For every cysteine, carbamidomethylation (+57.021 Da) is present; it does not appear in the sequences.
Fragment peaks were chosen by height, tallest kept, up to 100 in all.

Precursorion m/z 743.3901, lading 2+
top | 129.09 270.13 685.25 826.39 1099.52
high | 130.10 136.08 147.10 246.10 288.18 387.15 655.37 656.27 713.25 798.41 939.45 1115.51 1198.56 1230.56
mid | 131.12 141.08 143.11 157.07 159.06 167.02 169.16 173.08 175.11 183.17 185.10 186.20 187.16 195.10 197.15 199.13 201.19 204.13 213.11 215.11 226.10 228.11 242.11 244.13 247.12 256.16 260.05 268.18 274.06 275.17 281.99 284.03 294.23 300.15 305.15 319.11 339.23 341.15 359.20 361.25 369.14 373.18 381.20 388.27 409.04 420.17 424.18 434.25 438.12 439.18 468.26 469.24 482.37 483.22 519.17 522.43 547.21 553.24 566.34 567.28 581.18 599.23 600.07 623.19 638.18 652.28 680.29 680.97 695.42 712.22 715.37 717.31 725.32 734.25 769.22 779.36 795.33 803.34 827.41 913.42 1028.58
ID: SSIVCILGHVDTGK
Probability: 0.99
PTMs: only the fixed ones | Formula: C63H108N18O21S | Mass error: -0.0 ppm | Matched intensity: 37% | Bond coverage: 11 of 13 | Precursor neutral mass: 1484.766 Da | Order not fixed by the main ion series: H9-V10
Assigned peaks: 1099.52: y10, 270.13: b3-H2O, 826.39: y8, 129.09: y1-H2O, 656.27: y6, 713.25: y7, 1198.56: y11, 939.45: y9, 288.18: b3, 147.10: y1, 387.15: b4, 204.13: y2, 420.17: y4, 175.11: b2, 519.17: y5 or a5, 305.15: y3, 157.07: b2-H2O, 260.05: a3, 547.21: b5, 734.25: prec-H2O²⁺, 369.14: b4-H2O, 359.20: a4, 827.41: y8+i

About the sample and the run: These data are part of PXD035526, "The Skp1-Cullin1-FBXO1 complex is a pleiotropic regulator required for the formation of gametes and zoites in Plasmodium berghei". This one is from Plasmodium berghei anka. Formaldehyde-fixed parasites lysed in RIPA, anti-HA magnetic bead immunoprecipitation, on-bead urea reduction/alkylation and trypsin digestion, C18 desalting; nanoLC-ESI-MS/MS DDA on Q Exactive Plus or Orbitrap Fusion Lumos, 90 min C18 gradient. MS2 resolution: low (0.5 m/z tolerance).